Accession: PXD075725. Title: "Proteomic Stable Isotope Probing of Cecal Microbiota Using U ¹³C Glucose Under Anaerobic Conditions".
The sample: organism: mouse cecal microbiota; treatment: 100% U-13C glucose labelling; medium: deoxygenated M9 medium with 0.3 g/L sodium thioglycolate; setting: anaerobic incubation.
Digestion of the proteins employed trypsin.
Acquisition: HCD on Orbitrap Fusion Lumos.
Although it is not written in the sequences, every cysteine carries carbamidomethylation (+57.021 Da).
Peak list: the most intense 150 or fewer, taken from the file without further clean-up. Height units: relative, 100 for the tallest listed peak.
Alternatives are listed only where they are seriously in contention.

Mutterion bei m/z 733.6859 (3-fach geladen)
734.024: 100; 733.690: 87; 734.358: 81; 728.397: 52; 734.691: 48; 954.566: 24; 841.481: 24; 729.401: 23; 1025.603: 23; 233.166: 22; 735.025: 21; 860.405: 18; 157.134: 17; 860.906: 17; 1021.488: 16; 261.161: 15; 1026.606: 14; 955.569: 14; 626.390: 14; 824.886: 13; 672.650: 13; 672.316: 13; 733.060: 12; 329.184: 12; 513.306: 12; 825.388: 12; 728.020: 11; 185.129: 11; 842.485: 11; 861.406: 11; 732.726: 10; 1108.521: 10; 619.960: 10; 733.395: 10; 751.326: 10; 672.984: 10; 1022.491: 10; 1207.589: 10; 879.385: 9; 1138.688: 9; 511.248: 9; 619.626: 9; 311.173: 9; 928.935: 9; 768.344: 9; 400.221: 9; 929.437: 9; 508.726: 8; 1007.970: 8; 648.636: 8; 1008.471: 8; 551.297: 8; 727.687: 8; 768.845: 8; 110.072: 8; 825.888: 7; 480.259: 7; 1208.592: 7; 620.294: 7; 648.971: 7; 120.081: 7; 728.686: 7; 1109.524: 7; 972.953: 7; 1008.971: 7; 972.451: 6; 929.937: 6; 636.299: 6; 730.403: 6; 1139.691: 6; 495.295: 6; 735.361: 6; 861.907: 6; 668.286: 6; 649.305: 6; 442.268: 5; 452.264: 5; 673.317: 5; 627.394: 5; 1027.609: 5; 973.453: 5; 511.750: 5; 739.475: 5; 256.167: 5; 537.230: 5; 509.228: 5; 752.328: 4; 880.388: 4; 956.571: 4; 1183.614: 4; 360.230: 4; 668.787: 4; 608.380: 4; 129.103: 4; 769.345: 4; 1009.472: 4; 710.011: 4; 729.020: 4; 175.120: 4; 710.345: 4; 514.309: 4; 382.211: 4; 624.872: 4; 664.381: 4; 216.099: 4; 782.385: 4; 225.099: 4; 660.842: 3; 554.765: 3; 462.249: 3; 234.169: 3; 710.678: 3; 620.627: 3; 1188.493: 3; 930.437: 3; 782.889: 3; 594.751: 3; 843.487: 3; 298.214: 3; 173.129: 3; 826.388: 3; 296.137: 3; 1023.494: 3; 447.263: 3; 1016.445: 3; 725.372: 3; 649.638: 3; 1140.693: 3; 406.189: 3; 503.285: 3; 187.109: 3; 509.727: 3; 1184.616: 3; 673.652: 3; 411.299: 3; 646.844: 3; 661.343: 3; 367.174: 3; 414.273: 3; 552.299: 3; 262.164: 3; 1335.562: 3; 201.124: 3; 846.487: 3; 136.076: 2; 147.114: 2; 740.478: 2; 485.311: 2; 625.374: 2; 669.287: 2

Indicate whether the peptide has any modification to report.
None.

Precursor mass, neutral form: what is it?
2198.036 Da, calculated as (m/z − 1.00728) × 3.

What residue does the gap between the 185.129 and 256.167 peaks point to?
The step is 71.038; alanine (A) has residue mass 71.037 and matches it.

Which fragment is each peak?
| m/z | ion |
|---|---|
| 175.120 | y1 +R |
| 406.189 | y3 +AC |
| 537.230 | y4 +M |
| 636.299 | y5 +V |
| 751.326 | y6 +D |
| 879.385 | y7 +Q |
| 1016.445 | y8 +H |
| 508.726 | y8^2 |
| 1188.493 | y10 +GD |
| 594.751 | y10^2 |
| 1335.562 | y11 +F |
| 668.286 | y11^2 |
| 768.344 | y13^2 +SI |
| 824.886 | y14^2 +L |
| 860.405 | y15^2 +A |
| 928.935 | y16^2 +H |
| 972.451 | y17^2 +S |
| 648.636 | y17^3 |
| 1007.970 | y18^2 +A |
| 672.316 | y18^3 |
| 710.011 | y19^3 +L |
| 185.129 | b2 +AL |
| 256.167 | b3 +A |
| 480.259 | b5 +SH |
| 551.297 | b6 +A |
| 664.381 | b7 +L |
| 1183.614 | b12 |
| 660.842 | b13^2 +H |
| 782.385 | b15^2 +QD |
| 462.249 | b5-H2O |
| 846.487 | b9-H2O |
| 157.134 | a2 |
| 452.264 | a5 |
| 727.687 | prec-H2O^3 |
| 728.020 | prec-NH3^3 |
| 733.690 | prec^3 |
| 296.137 | int. ASH |
| 367.174 | int. ASHA |
| 110.072 | imm H |
| 120.081 | imm F |
| 509.228 | y8^2+i |
| 509.727 | y8^2+2i |
| 552.299 | b6+i |
| 648.971 | y17^3+i |
| 649.305 | y17^3+2i |
| 649.638 | y17^3+3i |
| 661.343 | b13^2+i |
| 668.787 | y11^2+i |
| 669.287 | y11^2+2i |
| 672.650 | y18^3+i |
| 672.984 | y18^3+2i |
| 673.317 | y18^3+3i |
| 710.345 | y19^3+i |
| 710.678 | y19^3+2i |
| 734.024 | prec^3+i |
| 734.358 | prec^3+2i |
| 734.691 | prec^3+3i |
| 752.328 | y6+i |
| 768.845 | y13^2+i |
| 769.345 | y13^2+2i |
| 782.889 | b15^2+i |
| 825.388 | y14^2+i |
| 825.888 | y14^2+2i |
| 826.388 | y14^2+3i |
| 860.906 | y15^2+i |
| 861.406 | y15^2+2i |
| 861.907 | y15^2+3i |
| 880.388 | y7+i |
| 929.437 | y16^2+i |
| 929.937 | y16^2+2i |
| 930.437 | y16^2+3i |
| 972.953 | y17^2+i |
| 973.453 | y17^2+2i |
| 1008.471 | y18^2+i |
| 1008.971 | y18^2+2i |
| 1009.472 | y18^2+3i |
| 1184.616 | b12+i |

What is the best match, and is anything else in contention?
ALASHALSIFGDHQDVMACR (0.99)
Apparently also in the isolation window: ISQLALLPQGAVEK (2+, m/z 733.93): y1 147.114, b2 201.124, b3 329.184, b4 442.268, y5 503.285, b5 513.306, b6 626.390, y7 728.397, b7 739.475, y8 841.481, y9 954.566, y10 1025.603, y11 1138.688